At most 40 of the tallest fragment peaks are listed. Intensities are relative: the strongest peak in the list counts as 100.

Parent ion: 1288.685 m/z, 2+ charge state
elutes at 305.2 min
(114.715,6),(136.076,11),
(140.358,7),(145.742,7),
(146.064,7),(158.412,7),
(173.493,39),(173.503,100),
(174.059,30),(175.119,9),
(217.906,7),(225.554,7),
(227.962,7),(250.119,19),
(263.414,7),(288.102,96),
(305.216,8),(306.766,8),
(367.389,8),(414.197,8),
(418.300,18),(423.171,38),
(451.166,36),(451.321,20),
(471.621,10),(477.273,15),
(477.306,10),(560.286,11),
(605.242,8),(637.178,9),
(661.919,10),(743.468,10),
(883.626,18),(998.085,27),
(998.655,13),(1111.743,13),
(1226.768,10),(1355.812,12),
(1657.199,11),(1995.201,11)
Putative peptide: [Acetyl]-MNYMPGTASLIEDIDK[TMTpro]K[TMTpro]
Conf.: 99%
Not ruled out: none
Modified residues: acetylation on the N-terminus, a TMTpro tag on K16 and a TMTpro tag on K17
Calculated mass: 2575.3523 Da
Share of listed intensity explained: 49%
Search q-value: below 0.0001
Source protein: U6 snRNA-associated Sm-like protein LSm1 (Lsm1, Q8VC85)
Organism: Mus musculus
Neutral mass: 2575.355 Da
Peak labels:
* 136.076 = imm Y
* 146.064 = a1
* 174.059 = b1
* 288.102 = b2
* 305.216 = cleaved tag
* 414.197 = internal PGTAS
* 423.171 = a3
* 451.166 = b3
* 451.321 = y1
* 883.626 = y2
* 998.085 = y13++
* 998.655 = y3
* 1111.743 = y4
* 1226.768 = y5
* 1355.812 = y6

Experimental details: Sample from Mus musculus. The proteins had been digested by trypsin. The mass spectrometer used was Orbitrap Fusion, with HCD as the fragmentation method.